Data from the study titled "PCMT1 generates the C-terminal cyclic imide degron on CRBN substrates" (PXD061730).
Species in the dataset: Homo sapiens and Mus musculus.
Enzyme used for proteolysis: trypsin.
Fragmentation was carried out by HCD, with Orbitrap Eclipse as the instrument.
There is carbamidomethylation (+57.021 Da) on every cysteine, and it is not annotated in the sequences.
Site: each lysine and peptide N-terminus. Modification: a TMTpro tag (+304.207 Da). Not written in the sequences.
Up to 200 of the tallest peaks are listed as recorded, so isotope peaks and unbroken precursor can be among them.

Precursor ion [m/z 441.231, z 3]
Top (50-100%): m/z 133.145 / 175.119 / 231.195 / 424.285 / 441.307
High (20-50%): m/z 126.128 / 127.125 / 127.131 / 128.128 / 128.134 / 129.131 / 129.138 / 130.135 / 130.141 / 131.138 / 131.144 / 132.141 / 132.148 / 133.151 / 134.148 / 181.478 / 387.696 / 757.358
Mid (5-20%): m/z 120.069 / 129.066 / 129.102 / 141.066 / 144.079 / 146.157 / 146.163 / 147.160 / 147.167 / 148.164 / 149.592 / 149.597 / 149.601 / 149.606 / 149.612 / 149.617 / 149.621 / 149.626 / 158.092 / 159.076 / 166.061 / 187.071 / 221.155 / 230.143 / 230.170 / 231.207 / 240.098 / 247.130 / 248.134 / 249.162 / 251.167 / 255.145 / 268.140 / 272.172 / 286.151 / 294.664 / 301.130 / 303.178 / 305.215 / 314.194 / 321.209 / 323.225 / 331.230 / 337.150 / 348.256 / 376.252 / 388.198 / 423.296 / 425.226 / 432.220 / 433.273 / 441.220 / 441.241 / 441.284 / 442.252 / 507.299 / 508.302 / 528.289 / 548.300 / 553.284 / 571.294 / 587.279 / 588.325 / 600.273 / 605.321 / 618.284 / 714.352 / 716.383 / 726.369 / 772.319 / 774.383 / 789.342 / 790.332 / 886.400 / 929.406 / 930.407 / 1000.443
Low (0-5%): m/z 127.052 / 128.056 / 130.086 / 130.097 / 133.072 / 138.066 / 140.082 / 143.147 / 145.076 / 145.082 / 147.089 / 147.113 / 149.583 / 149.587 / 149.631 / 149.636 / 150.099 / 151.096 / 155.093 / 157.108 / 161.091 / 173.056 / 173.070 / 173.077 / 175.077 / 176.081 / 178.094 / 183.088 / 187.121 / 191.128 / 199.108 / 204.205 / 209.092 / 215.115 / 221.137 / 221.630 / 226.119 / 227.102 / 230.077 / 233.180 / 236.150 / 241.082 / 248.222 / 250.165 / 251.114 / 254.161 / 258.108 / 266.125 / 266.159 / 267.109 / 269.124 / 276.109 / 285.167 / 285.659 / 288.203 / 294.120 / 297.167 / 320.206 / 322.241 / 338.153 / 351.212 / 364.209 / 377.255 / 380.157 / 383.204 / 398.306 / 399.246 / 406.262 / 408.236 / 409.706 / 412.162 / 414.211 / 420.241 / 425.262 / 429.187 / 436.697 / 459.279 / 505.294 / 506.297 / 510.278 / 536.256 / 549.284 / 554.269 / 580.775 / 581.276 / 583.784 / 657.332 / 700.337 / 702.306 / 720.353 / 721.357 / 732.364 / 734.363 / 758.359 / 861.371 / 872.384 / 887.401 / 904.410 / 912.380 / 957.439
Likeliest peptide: AGDGEEQRR [0.99]
Modified residues: only the fixed ones; Elemental formula: C46[13C]7H89N17[15N]2O20; Calculated monoisotopic mass: 1320.6707 Da; Matched intensity: 50%; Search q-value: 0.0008; Protein's organism: Mus musculus; Precursor neutral mass: 1320.671 Da
Annotated peaks: 175.119 [y1], 459.279 [y3], 230.143 [y3++], 588.325 [y4], 294.664 [y4++], 774.383 [y6], 387.696 [y6++], 376.252 [b1], 433.273 [b2], 548.300 [b3], 605.321 [b4], 734.363 [b5], 157.108 [y1-H2O], 158.092 [y1-NH3], 314.194 [y2-NH3], 221.630 [y3-NH3++], 571.294 [y4-NH3], 285.659 [y4-H2O++], 286.151 [y4-NH3++], 700.337 [y5-NH3], 757.358 [y6-NH3], 872.384 [y7-NH3], 436.697 [y7-NH3++], 929.406 [y8-NH3], 348.256 [a1], 230.077 [int(GDG)], 414.211 [int(EQR)], 305.215 [tag ion], 126.128 [reporter ion], 127.125 [reporter ion], 127.131 [reporter ion], 128.128 [reporter ion], 128.134 [reporter ion], 129.131 [reporter ion], 129.138 [reporter ion], 130.135 [reporter ion], 130.141 [reporter ion], 131.138 [reporter ion], 131.144 [reporter ion], 132.141 [reporter ion], 132.148 [reporter ion], 133.145 [reporter ion], 133.151 [reporter ion], 134.148 [reporter ion], 377.255 [b1 isotope], 388.198 [y6++ isotope], 758.359 [y6-NH3 isotope], 930.407 [y8-NH3 isotope]